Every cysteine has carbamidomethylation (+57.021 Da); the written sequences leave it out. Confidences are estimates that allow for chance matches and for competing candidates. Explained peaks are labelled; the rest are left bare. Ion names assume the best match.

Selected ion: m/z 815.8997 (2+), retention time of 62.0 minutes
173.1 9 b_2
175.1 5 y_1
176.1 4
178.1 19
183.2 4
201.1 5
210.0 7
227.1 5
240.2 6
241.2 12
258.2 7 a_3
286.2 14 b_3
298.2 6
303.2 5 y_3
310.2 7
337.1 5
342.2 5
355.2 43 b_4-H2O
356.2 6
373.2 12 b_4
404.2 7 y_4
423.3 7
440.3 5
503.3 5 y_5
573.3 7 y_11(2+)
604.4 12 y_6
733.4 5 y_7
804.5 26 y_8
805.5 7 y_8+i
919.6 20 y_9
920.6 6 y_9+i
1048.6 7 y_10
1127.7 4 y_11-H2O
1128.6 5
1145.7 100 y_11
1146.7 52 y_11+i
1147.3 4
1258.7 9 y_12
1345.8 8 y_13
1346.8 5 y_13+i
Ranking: {"DGLSLPEDAETVTAGR": 0.99}
Mods: none
Monoisotopic mass: 1629.7846 Da
Error: +0.2 ppm
Intensity explained: 77%
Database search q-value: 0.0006
Neutral mass: 1629.785 Da
Order not fixed by the main ion series: D1-G2, A14-G15

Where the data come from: Digested with trypsin. Peptides were fragmented with HCD. Expect fragment mass errors of up to 0.5 m/z.